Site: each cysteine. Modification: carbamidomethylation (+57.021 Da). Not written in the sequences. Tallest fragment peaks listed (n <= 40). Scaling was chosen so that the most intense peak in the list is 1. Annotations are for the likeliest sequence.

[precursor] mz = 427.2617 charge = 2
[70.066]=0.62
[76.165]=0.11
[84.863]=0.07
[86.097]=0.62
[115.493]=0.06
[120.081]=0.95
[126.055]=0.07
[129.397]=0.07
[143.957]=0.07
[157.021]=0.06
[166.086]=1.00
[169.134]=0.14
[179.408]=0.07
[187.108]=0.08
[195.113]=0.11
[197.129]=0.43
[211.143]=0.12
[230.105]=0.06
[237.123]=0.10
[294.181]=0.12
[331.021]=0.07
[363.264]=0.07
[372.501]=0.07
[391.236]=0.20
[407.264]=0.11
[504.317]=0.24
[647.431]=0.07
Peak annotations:
70.066  imm. P
86.097  imm. L/I
120.081  imm. F
166.086  y1
169.134  int PV-CO
195.113  int PP
197.129  int PV
211.143  b2
237.123  y2
294.181  int PPV
391.236  int PPPV
407.264  int PPVL
504.317  b5
ID: LPPPVLAF
Chance of being right: 98%
Mods: none
Mass error: -2.4 ppm
Bonds covered: 4 of 7
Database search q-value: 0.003
From protein: ABC transporter ATP-binding protein ARB1 (ARB1, P40024)
Residues: 388-395
Observed mass: 852.509 Da
Cleavage: one end was not made by the enzyme
Stretches of unproven order: L1-P2, P3-V5

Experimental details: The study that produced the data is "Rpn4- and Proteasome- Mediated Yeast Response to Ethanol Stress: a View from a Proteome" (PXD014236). The sample was taken from Saccharomyces cerevisiae. Sample conditions: medium: YPD. Digestion of the proteins employed trypsin. Instrument for these spectra: Q Exactive HF.